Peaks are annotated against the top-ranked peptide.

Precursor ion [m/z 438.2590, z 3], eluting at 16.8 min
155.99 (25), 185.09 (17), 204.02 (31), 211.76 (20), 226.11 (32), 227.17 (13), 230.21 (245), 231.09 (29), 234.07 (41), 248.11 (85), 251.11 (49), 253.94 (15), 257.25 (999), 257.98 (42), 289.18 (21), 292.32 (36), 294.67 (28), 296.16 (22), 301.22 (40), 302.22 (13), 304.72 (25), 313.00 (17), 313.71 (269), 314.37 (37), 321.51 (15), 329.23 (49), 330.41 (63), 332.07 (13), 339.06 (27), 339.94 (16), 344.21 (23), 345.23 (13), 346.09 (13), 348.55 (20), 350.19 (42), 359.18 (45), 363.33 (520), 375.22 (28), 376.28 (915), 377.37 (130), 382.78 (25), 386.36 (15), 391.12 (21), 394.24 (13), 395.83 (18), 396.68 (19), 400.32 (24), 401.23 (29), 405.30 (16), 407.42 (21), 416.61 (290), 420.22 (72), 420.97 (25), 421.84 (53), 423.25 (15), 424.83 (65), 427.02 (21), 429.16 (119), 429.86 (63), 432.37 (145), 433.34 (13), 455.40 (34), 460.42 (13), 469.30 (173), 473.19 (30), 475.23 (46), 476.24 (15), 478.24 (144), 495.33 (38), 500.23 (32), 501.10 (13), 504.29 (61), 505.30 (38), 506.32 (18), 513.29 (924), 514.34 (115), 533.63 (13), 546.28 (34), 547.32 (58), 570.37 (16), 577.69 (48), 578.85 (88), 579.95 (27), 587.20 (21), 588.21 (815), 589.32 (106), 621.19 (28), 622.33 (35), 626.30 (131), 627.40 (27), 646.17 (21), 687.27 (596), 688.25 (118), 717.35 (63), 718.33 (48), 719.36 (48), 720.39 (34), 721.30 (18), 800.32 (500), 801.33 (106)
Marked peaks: 376.28 = y1 +K[TMT6plex], 513.29 = y2 +H, 257.25 = y2(2+), 626.30 = y3 +L, 313.71 = y3(2+), 363.33 = y4(2+) +V, 478.24 = y6(2+) +ND, 473.19 = b2 +[TMT6plex]-EN, 588.21 = b3 +D, 687.27 = b4 +V, 800.32 = b5 +L, 469.30 = b6(2+) +H, 432.37 = parent-H2O(3+), 377.37 = y1 isotope, 514.34 = y2 isotope, 589.32 = b3 isotope, 627.40 = y3 isotope, 688.25 = b4 isotope, 801.33 = b5 isotope
Best candidate: [TMT6plex]-ENDVLHK[TMT6plex]
Chance of being right: 99%
Modifications: a TMT 6/10/11-plex tag on the N-terminus and a TMT 6/10/11-plex tag on K7; Formula: C52[13C]8H99N13[15N]2O17; Calculated monoisotopic mass: 1311.7552 Da; Share of listed intensity explained: 69%; Backbone bonds with an ion: 6 of 6; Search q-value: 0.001; From protein: Tyrosine-protein phosphatase non-receptor type 13 (PTPN13, Q12923); Measured neutral mass: 1311.755 Da; Order not fixed by the main ion series: none

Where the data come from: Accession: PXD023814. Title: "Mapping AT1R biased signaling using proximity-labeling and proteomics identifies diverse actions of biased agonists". Sample species: Homo sapiens. Conditions of this sample: material: cells (streptavidin-enriched proximity-labeled proteins); genotype: doxycycline-inducible AT1R-APEX overexpression; extract: biotin-streptavidin enrichment; method: TMT multiplexed labeling, Orbitrap. Digested with trypsin. Method used for fragmentation: CID. Fragment m/z values are accurate only to about 0.5.